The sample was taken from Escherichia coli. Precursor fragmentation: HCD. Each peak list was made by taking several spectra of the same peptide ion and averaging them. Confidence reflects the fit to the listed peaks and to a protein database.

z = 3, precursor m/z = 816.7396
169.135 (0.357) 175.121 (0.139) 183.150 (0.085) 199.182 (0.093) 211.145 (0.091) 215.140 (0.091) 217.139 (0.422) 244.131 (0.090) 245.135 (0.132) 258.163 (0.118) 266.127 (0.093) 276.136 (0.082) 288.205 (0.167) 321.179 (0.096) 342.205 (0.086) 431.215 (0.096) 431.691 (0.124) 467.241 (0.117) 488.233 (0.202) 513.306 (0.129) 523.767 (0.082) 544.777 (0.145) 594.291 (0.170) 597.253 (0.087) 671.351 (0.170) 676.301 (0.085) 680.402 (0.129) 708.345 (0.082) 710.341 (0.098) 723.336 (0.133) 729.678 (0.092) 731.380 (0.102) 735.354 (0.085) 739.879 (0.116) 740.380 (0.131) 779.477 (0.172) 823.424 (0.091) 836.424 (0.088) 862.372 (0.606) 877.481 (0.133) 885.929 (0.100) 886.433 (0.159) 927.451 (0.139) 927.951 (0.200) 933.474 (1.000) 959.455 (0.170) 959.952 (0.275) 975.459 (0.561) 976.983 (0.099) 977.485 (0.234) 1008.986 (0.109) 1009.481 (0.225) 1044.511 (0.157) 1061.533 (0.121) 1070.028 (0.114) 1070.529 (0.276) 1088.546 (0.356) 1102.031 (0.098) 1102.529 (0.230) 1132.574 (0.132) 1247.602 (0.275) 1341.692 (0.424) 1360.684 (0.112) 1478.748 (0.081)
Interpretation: HQPPSEGEILIDAQPLESWSSK (probable, 85%) or HQPPSEGEILLDAQPLESWSSK (outside chance, 10%)
Molecular formula: C108H166N28O37; Theoretical neutral mass: 2447.1969 Da; Intensity explained: 45%; Backbone bonds with an ion: 12 of 21; Order not fixed by the main ion series: H1-Q2, P3-E8, S18-W19, S20-K22
Peak labels (best match): int PL-CO 183.150 | int PL 211.145 | b2 266.127 | y3 321.179 | int LID 342.205 | b8^2 431.691 | y8^2 467.241 | b9^2 488.233 | b10^2 544.777 | y5 594.291 | int PPSEGE 597.253 | y6 723.336 | y7 836.424 | b8 862.372 | y8 933.474 | b9 975.459 | y9-NH3 1044.511 | y9 1061.533 | b10-H2O 1070.529 | b10 1088.546 | y10 1132.574 | y11 1247.602 | y12 1360.684